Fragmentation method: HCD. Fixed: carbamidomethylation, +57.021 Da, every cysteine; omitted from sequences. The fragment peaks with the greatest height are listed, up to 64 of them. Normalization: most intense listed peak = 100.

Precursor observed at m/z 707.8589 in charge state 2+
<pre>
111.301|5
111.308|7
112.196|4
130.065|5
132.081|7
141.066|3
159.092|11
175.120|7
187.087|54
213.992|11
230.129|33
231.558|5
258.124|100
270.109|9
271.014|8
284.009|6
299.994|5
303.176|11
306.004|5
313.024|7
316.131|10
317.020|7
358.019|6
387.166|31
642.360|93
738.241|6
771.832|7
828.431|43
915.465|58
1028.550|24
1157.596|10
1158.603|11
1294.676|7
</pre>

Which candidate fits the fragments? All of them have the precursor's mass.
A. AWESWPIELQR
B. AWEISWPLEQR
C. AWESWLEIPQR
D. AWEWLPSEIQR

Best fit: B
Matched b and y ion counts: 6 for A, 9 for B, 7 for C and 6 for D.

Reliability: almost certain, 99%
Marked peaks: 159.092 [imm. W] | 175.120 [y1] | 230.129 [a2] | 258.124 [b2] | 303.176 [y2] | 316.131 [internal WE] | 387.166 [b3] | 642.360 [y5] | 828.431 [y6] | 915.465 [y7] | 1028.550 [y8] | 1157.596 [y9] | 1158.603 [y9 iso1]